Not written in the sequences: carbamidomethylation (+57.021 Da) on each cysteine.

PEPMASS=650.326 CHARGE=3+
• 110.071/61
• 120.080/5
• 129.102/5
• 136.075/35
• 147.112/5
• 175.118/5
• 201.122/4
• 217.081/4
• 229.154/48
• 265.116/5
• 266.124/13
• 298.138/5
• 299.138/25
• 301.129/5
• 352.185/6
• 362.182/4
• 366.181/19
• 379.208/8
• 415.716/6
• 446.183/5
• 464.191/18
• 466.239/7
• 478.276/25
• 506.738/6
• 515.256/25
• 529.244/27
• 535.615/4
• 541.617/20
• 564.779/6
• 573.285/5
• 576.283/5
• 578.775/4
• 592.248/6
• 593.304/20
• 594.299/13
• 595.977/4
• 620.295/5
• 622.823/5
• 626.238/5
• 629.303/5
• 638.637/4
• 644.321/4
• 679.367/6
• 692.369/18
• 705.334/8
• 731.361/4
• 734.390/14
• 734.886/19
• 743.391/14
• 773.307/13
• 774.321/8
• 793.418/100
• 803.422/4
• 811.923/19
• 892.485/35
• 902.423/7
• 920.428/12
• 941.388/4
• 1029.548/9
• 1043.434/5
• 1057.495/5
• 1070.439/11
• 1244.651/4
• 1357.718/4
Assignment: YYHQLSQHVTVDVFGR 99%
Molecular formula: C89H129N25O25
Backbone bonds with an ion: 12 of 15
Precursor neutral mass: 1947.956 Da
Order not fixed by the main ion series: S6-Q7, F14-G15
Peak labels: y1 (175.118), y3 (379.208), y4 (478.276), y5 (593.304), y6 (692.369), y7 (793.418), y8 (892.485), y9 (1029.548), y11 (1244.651), y11 2+ (622.823), y12 (1357.718), y12 2+ (679.367), y13 2+ (743.391), y14 2+ (811.923), y14 3+ (541.617), b3 (464.191), b4 (592.248), b5 (705.334), b7 (920.428), b8 (1057.495), b8 2+ (529.244), b9 2+ (578.775), b10 2+ (629.303), y3-NH3 (362.182), y5-NH3 (576.283), y13-H2O 2+ (734.390), y13-NH3 2+ (734.886), b3-H2O (446.183), b7-H2O (902.423), b10-H2O 2+ (620.295), a2 (299.138), prec-H2O 3+ (644.321), internal-LS (201.122), internal-HQ (266.124), internal-YH (301.129), internal-HQLS (466.239), H immonium (110.071), F immonium (120.080), Y immonium (136.075)

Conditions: Sample details: run type: standard. Spectra were acquired by HCD fragmentation. Source: synthetic peptides.